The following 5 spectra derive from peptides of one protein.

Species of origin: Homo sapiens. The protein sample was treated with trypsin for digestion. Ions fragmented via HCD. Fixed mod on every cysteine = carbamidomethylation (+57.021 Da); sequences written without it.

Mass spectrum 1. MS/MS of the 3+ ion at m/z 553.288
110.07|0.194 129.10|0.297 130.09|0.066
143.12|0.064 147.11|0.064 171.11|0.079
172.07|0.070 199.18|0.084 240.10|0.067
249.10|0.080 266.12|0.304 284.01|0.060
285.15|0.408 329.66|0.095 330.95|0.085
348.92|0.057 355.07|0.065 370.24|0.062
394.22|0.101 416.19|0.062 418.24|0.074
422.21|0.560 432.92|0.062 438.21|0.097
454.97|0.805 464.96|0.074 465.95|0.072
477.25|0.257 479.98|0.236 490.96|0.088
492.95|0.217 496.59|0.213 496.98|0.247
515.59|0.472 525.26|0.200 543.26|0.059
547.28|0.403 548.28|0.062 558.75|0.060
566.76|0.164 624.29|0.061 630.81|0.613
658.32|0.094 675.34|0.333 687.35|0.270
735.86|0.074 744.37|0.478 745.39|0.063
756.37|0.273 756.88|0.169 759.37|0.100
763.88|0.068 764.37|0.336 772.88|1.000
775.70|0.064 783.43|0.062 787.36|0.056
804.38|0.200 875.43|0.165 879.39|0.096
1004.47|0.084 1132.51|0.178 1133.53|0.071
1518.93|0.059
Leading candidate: LGNLKQQ(deam)AEQERDK (85%); alternatively LGNLKQ(deam)QAEQERDK (10%)
The peaks do not settle the modification site.
Matched peaks, taking the likeliest candidate:
110.07|0.194 [?] 129.10|0.297 [y1-H2O] 130.09|0.066 [y1-NH3]
143.12|0.064 [a2] 147.11|0.064 [y1] 171.11|0.079 [b2]
172.07|0.070 [GN internal] 199.18|0.084 [?] 240.10|0.067 [?]
249.10|0.080 [?] 266.12|0.304 [?] 284.01|0.060 [?]
285.15|0.408 [b3] 329.66|0.095 [y5-NH3^2] 330.95|0.085 [?]
348.92|0.057 [?] 355.07|0.065 [?] 370.24|0.062 [LKQ internal]
394.22|0.101 [?] 416.19|0.062 [?] 418.24|0.074 [y3]
422.21|0.560 [?] 432.92|0.062 [?] 438.21|0.097 [y7^2]
454.97|0.805 [?] 464.96|0.074 [?] 465.95|0.072 [?]
477.25|0.257 [?] 479.98|0.236 [?] 490.96|0.088 [?]
492.95|0.217 [?] 496.59|0.213 [y12^3] 496.98|0.247 [?]
515.59|0.472 [y13^3] 525.26|0.200 [?] 543.26|0.059 [?]
547.28|0.403 [y4] 548.28|0.062 [?] 558.75|0.060 [?]
566.76|0.164 [y9^2] 624.29|0.061 [?] 630.81|0.613 [y10^2]
658.32|0.094 [y5-NH3] 675.34|0.333 [y5] 687.35|0.270 [y11^2]
735.86|0.074 [y12-NH3^2] 744.37|0.478 [y12^2] 745.39|0.063 [?]
756.37|0.273 [b13^2] 756.88|0.169 [?] 759.37|0.100 [?]
763.88|0.068 [y13-H2O^2] 764.37|0.336 [y13-NH3^2] 772.88|1.000 [y13^2]
775.70|0.064 [?] 783.43|0.062 [b7] 787.36|0.056 [y6-NH3]
804.38|0.200 [y6] 875.43|0.165 [y7] 879.39|0.096 [?]
1004.47|0.084 [y8] 1132.51|0.178 [y9] 1133.53|0.071 [?]
1518.93|0.059 [?]

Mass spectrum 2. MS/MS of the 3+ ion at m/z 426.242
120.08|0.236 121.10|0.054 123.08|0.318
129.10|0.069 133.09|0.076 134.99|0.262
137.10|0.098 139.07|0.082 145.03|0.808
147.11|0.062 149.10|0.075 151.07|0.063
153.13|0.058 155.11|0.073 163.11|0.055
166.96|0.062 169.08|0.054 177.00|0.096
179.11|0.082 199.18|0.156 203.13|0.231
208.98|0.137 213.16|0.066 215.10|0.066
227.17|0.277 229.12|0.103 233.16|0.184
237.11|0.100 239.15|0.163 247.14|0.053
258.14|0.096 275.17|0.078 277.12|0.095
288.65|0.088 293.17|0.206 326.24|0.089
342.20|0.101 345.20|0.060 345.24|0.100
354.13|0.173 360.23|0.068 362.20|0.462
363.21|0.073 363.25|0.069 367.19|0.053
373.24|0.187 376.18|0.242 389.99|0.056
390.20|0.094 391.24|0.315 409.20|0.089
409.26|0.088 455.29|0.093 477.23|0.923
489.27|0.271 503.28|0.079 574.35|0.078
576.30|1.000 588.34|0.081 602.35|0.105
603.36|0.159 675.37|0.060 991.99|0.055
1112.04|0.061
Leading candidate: ILVEFVVDSQK (99%)
Matched peaks:
120.08|0.236 [immonium F] 121.10|0.054 [?] 123.08|0.318 [?]
129.10|0.069 [y1-H2O] 133.09|0.076 [?] 134.99|0.262 [?]
137.10|0.098 [?] 139.07|0.082 [?] 145.03|0.808 [?]
147.11|0.062 [y1] 149.10|0.075 [?] 151.07|0.063 [?]
153.13|0.058 [?] 155.11|0.073 [?] 163.11|0.055 [?]
166.96|0.062 [?] 169.08|0.054 [?] 177.00|0.096 [?]
179.11|0.082 [?] 199.18|0.156 [a2] 203.13|0.231 [?]
208.98|0.137 [?] 213.16|0.066 [?] 215.10|0.066 [?]
227.17|0.277 [b2] 229.12|0.103 [?] 233.16|0.184 [?]
237.11|0.100 [?] 239.15|0.163 [?] 247.14|0.053 [?]
258.14|0.096 [y2-NH3] 275.17|0.078 [y2] 277.12|0.095 [?]
288.65|0.088 [y5^2] 293.17|0.206 [?] 326.24|0.089 [b3]
342.20|0.101 [LVE internal] 345.20|0.060 [?] 345.24|0.100 [?]
354.13|0.173 [?] 360.23|0.068 [?] 362.20|0.462 [y3]
363.21|0.073 [?] 363.25|0.069 [?] 367.19|0.053 [?]
373.24|0.187 [?] 376.18|0.242 [VEF internal] 389.99|0.056 [?]
390.20|0.094 [?] 391.24|0.315 [?] 409.20|0.089 [?]
409.26|0.088 [?] 455.29|0.093 [b4] 477.23|0.923 [y4]
489.27|0.271 [LVEF internal] 503.28|0.079 [?] 574.35|0.078 [a5]
576.30|1.000 [y5] 588.34|0.081 [?] 602.35|0.105 [b5]
603.36|0.159 [?] 675.37|0.060 [y6] 991.99|0.055 [?]
1112.04|0.061 [?]

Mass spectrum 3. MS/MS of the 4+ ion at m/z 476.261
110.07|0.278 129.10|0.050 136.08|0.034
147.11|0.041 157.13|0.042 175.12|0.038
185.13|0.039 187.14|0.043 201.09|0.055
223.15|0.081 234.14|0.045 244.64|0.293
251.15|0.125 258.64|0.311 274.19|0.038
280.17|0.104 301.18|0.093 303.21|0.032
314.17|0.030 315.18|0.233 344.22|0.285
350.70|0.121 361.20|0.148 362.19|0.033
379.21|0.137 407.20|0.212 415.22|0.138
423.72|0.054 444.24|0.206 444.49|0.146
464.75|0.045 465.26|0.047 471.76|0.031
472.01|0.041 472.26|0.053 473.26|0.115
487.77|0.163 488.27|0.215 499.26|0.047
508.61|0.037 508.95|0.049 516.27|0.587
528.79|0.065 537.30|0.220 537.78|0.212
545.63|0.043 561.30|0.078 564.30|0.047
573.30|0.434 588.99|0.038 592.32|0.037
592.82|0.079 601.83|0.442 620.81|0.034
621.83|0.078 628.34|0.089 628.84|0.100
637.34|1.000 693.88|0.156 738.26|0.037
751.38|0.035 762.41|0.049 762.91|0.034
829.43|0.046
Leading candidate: HLQHLAEVSAEVRERK (99%)
Matched peaks:
110.07|0.278 [immonium H] 129.10|0.050 [y1-H2O] 136.08|0.034 [?]
147.11|0.041 [y1] 157.13|0.042 [LA-CO internal] 175.12|0.038 [?]
185.13|0.039 [LA internal] 187.14|0.043 [?] 201.09|0.055 [AE internal]
223.15|0.081 [a2] 234.14|0.045 [?] 244.64|0.293 [?]
251.15|0.125 [b2] 258.64|0.311 [b4^2] 274.19|0.038 [?]
280.17|0.104 [?] 301.18|0.093 [?] 303.21|0.032 [y2]
314.17|0.030 [LAE internal] 315.18|0.233 [b5^2] 344.22|0.285 [y5^2]
350.70|0.121 [b6^2] 361.20|0.148 [b3-H2O] 362.19|0.033 [?]
379.21|0.137 [b3] 407.20|0.212 [?] 415.22|0.138 [b7^2]
423.72|0.054 [?] 444.24|0.206 [?] 444.49|0.146 [?]
464.75|0.045 [b8^2] 465.26|0.047 [b8^2 isotope] 471.76|0.031 [p-H2O^4]
472.01|0.041 [p-NH3^4] 472.26|0.053 [p-NH3^4 isotope] 473.26|0.115 [?]
487.77|0.163 [y8^2] 488.27|0.215 [a4] 499.26|0.047 [b9-H2O^2]
508.61|0.037 [y13^3] 508.95|0.049 [y13^3 isotope] 516.27|0.587 [b4]
528.79|0.065 [y9-NH3^2] 537.30|0.220 [y9^2] 537.78|0.212 [?]
545.63|0.043 [?] 561.30|0.078 [?] 564.30|0.047 [?]
573.30|0.434 [?] 588.99|0.038 [y15^3] 592.32|0.037 [?]
592.82|0.079 [y10-H2O^2] 601.83|0.442 [y10^2] 620.81|0.034 [?]
621.83|0.078 [?] 628.34|0.089 [y11-H2O^2] 628.84|0.100 [y11-NH3^2]
637.34|1.000 [y11^2] 693.88|0.156 [y12^2] 738.26|0.037 [?]
751.38|0.035 [?] 762.41|0.049 [y13^2] 762.91|0.034 [?]
829.43|0.046 [b7]

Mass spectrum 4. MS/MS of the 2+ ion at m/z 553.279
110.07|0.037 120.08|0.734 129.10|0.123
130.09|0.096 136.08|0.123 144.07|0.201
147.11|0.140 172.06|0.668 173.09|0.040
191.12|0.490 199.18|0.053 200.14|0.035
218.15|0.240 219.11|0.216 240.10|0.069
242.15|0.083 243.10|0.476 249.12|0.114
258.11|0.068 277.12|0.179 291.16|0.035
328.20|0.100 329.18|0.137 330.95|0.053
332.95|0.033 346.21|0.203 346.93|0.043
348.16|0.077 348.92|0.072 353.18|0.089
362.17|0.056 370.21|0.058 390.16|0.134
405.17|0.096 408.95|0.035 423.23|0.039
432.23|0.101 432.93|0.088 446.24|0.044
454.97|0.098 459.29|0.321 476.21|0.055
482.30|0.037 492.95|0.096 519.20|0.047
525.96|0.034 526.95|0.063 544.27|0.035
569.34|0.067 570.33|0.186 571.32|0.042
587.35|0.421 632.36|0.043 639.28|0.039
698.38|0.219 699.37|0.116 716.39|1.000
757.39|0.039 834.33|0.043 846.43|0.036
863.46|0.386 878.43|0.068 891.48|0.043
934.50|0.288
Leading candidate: (ac)-EAFEQLQAK (99%)
Matched peaks:
110.07|0.037 [?] 120.08|0.734 [immonium F] 129.10|0.123 [y1-H2O]
130.09|0.096 [y1-NH3] 136.08|0.123 [?] 144.07|0.201 [a1]
147.11|0.140 [y1] 172.06|0.668 [b1] 173.09|0.040 [?]
191.12|0.490 [AF-CO internal] 199.18|0.053 [?] 200.14|0.035 [y2-H2O]
218.15|0.240 [y2] 219.11|0.216 [AF internal] 240.10|0.069 [EQ-H2O internal]
242.15|0.083 [QL internal] 243.10|0.476 [b2] 249.12|0.114 [FE-CO internal]
258.11|0.068 [EQ internal] 277.12|0.179 [FE internal] 291.16|0.035 [?]
328.20|0.100 [y3-H2O] 329.18|0.137 [y3-NH3] 330.95|0.053 [?]
332.95|0.033 [?] 346.21|0.203 [y3] 346.93|0.043 [?]
348.16|0.077 [AFE internal] 348.92|0.072 [?] 353.18|0.089 [?]
362.17|0.056 [a3] 370.21|0.058 [QLQ internal] 390.16|0.134 [b3]
405.17|0.096 [FEQ internal] 408.95|0.035 [?] 423.23|0.039 [y7-H2O^2]
432.23|0.101 [y7^2] 432.93|0.088 [?] 446.24|0.044 [?]
454.97|0.098 [?] 459.29|0.321 [y4] 476.21|0.055 [AFEQ internal]
482.30|0.037 [?] 492.95|0.096 [?] 519.20|0.047 [b4]
525.96|0.034 [?] 526.95|0.063 [?] 544.27|0.035 [p-H2O^2]
569.34|0.067 [?] 570.33|0.186 [y5-NH3] 571.32|0.042 [?]
587.35|0.421 [y5] 632.36|0.043 [?] 639.28|0.039 [?]
698.38|0.219 [y6-H2O] 699.37|0.116 [y6-NH3] 716.39|1.000 [y6]
757.39|0.039 [?] 834.33|0.043 [?] 846.43|0.036 [y7-NH3]
863.46|0.386 [y7] 878.43|0.068 [?] 891.48|0.043 [?]
934.50|0.288 [y8]

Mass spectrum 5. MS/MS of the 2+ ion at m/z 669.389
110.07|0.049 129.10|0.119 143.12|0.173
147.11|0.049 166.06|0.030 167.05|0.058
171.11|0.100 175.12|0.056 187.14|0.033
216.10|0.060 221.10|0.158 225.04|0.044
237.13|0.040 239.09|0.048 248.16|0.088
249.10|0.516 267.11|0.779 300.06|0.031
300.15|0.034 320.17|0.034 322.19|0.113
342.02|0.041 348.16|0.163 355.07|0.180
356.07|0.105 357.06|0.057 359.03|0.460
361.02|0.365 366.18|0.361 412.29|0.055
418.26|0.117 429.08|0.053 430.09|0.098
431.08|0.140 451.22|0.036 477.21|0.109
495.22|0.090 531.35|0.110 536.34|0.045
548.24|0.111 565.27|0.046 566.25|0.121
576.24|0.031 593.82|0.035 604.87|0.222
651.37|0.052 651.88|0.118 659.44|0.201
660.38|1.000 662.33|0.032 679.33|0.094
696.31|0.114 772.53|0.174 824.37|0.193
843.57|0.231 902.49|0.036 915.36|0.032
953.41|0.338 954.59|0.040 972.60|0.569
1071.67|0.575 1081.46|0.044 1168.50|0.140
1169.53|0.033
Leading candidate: EHVEAIKIGLTK (99%)
Matched peaks:
110.07|0.049 [immonium H] 129.10|0.119 [y1-H2O] 143.12|0.173 [IG-CO internal]
147.11|0.049 [y1] 166.06|0.030 [?] 167.05|0.058 [?]
171.11|0.100 [IG internal] 175.12|0.056 [?] 187.14|0.033 [?]
216.10|0.060 [?] 221.10|0.158 [?] 225.04|0.044 [?]
237.13|0.040 [HV internal] 239.09|0.048 [?] 248.16|0.088 [y2]
249.10|0.516 [b2-H2O] 267.11|0.779 [b2] 300.06|0.031 [?]
300.15|0.034 [VEA internal] 320.17|0.034 [?] 322.19|0.113 [?]
342.02|0.041 [?] 348.16|0.163 [b3-H2O] 355.07|0.180 [?]
356.07|0.105 [?] 357.06|0.057 [?] 359.03|0.460 [?]
361.02|0.365 [?] 366.18|0.361 [b3] 412.29|0.055 [IKIG internal]
418.26|0.117 [y4] 429.08|0.053 [?] 430.09|0.098 [?]
431.08|0.140 [?] 451.22|0.036 [?] 477.21|0.109 [b4-H2O]
495.22|0.090 [b4] 531.35|0.110 [y5] 536.34|0.045 [y10^2]
548.24|0.111 [b5-H2O] 565.27|0.046 [?] 566.25|0.121 [b5]
576.24|0.031 [?] 593.82|0.035 [?] 604.87|0.222 [y11^2]
651.37|0.052 [?] 651.88|0.118 [?] 659.44|0.201 [y6]
660.38|1.000 [p-H2O^2] 662.33|0.032 [?] 679.33|0.094 [b6]
696.31|0.114 [?] 772.53|0.174 [y7] 824.37|0.193 [?]
843.57|0.231 [y8] 902.49|0.036 [?] 915.36|0.032 [?]
953.41|0.338 [?] 954.59|0.040 [y9-H2O] 972.60|0.569 [y9]
1071.67|0.575 [y10] 1081.46|0.044 [?] 1168.50|0.140 [?]
1169.53|0.033 [?]

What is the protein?
Outer kinetochore KNL1 complex subunit ZWINT (ZWINT, O95229).

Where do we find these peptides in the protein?
ILVEFVVDSQK (38-48), EHVEAIKIGLTK (105-116), EAFEQLQAK (133-141), HLQHLAEVSAEVRERK (163-178), LGNLKQQAEQERDK (192-205).

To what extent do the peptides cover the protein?
22% (62 of 277 residues).